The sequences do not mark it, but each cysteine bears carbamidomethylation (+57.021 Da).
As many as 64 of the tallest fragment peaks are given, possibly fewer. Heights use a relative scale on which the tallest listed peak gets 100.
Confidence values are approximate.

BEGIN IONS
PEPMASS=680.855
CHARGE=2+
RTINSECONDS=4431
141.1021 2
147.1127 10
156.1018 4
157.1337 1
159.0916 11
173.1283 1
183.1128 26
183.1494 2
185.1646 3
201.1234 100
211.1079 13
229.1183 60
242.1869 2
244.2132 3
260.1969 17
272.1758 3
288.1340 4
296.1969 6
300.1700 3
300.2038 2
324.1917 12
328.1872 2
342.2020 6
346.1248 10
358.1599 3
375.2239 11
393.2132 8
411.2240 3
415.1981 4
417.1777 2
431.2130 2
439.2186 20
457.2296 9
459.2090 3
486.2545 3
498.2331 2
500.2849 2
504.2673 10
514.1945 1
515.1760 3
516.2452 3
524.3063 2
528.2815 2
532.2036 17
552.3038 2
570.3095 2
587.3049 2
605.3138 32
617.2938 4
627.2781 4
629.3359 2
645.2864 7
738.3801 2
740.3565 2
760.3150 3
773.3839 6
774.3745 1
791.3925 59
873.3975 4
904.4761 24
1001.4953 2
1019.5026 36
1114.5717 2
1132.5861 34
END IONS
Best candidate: EVLDIWTEDIK
Confidence in the match: 0.99
Alternatives: none in contention
PTMs: none
Elemental formula: C62H97N13O21
Theoretical neutral mass: 1359.6922 Da
Matched intensity: 84%
Protein: Proteasome regulatory subunit, putative (EHI_136180, C4M298)
Residues: 416-426
Organism: Entamoeba histolytica
Observed mass: 1359.695 Da
Order not shown by the fragments: E1-V2
Peak annotations:
ion	m/z
y1 +K	147.1127
y2 +I	260.1969
y3 +D	375.2239
y4 +E	504.2673
y5 +T	605.3138
y6 +W	791.3925
y7 +I	904.4761
y8 +D	1019.5026
y9 +L	1132.5861
b2 +EV	229.1183
b3 +L	342.2020
b4 +D	457.2296
b5 +I	570.3095
y2-18	242.1869
y4-18	486.2545
y5-18	587.3049
y6-18	773.3839
y8-18	1001.4953
y9-18	1114.5717
b2-18	211.1079
b3-18	324.1917
b4-18	439.2186
b5-18	552.3038
b6-18	738.3801
a2	201.1234
internal IW-28	272.1758
internal WT	288.1340
internal IW	300.1700
internal VLD	328.1872
internal TED	346.1248
internal EDI	358.1599
internal DIW	415.1981
internal WTE	417.1777
internal TEDI	459.2090
internal DIWT	516.2452
internal LDIW	528.2815
internal WTED	532.2036
imm W	159.0916

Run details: The sample derives from Entamoeba histolytica HM-1:IMSS. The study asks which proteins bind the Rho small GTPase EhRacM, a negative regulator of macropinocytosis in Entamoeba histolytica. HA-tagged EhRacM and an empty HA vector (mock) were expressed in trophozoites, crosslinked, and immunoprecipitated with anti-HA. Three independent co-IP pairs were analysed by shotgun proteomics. Recorded for this sample: strain: HM-1:IMSS; material: trophozoites; genotype: HA-EhRacM overexpression; treatment: DSP crosslinking; medium: BIS medium; extract: anti-HA co-immunoprecipitation eluate. Protease for the digest: trypsin. The instrument was Orbitrap Fusion Lumos.